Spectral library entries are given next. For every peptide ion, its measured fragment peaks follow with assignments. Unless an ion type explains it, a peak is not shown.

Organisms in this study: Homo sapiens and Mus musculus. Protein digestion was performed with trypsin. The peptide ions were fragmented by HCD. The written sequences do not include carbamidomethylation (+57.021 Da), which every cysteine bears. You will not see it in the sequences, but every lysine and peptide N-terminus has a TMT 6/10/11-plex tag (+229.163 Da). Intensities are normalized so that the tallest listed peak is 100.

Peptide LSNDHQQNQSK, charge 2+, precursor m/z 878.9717
[230.170,100] <whole tag>
[315.261,16] <a1>
[343.252,14] <b1>
[376.275,28] <y1>
[463.307,28] <y2>
[659.353,60] <b4>
[796.417,14] <b5>
[833.474,22] <y5>
[870.460,13] <prec-NH3^2+>
[870.969,24] <prec-NH3^2+ isotope>
[1098.577,27] <y7>
P(correct): 0.99

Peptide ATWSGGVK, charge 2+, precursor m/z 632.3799
[230.169,100] <whole tag>
[273.212,8] <a1>
[301.206,9] <b1>
[376.275,38] <y1>
[402.254,6] <b2>
[588.339,4] <b3>
[589.383,4] <y4>
[623.374,6] <prec-H2O^2+>
[675.367,3] <b4>
[676.421,7] <y5>
[789.415,4] <b6>
[862.491,3] <y6>
[888.487,4] <b7>
[963.554,5] <y7>
P(correct): 0.99

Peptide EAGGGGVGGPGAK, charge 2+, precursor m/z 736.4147
[230.170,100] <whole tag>
[331.218,24] <a1>
[359.213,53] <b1>
[376.277,37] <y1>
[402.256,11] <a2>
[430.251,21] <b2>
[447.315,8] <y2>
[487.271,13] <b3>
[504.333,5] <y3>
[544.296,11] <b4>
[601.310,7] <b5>
[601.389,36] <y4>
[658.336,25] <b6>
[715.432,44] <y6>
[727.415,8] <prec-H2O^2+>
[729.411,16] <a7>
[757.406,21] <b7>
[814.435,15] <b8>
[843.451,5] <a9>
[871.454,25] <b9>
[928.542,7] <y9>
[985.562,8] <y10>
[1025.526,8] <b11>
[1042.582,16] <y11>
[1068.566,5] <a12>
[1096.561,11] <b12>
[1113.615,19] <y12>
P(correct): 0.99

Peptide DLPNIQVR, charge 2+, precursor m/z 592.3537
[158.091,15] <y1-NH3>
[175.118,67] <y1>
[212.102,14] <int. PN>
[228.134,5] <int. NI>
[230.169,51] <whole tag>
[242.150,7] <int. IQ>
[257.160,15] <y2-NH3>
[274.187,7] <y2>
[325.186,8] <int. LPN>
[345.197,99] <b1>
[385.218,6] <y3-NH3>
[402.246,5] <y3>
[430.286,23] <a2>
[453.245,9] <int. PNIQ>
[458.280,59] <b2>
[515.331,7] <y4>
[555.334,5] <b3>
[583.346,5] <prec-H2O^2+>
[583.841,11] <prec-NH3^2+>
[612.345,6] <y5-NH3>
[629.373,7] <y5>
[669.376,91] <b4>
[709.402,9] <y6-NH3>
[726.424,69] <y6>
[754.465,16] <a5>
[782.459,40] <b5>
[822.476,5] <y7-NH3>
[839.508,100] <y7>
[882.529,5] <a6>
[910.517,31] <b6>
P(correct): 0.99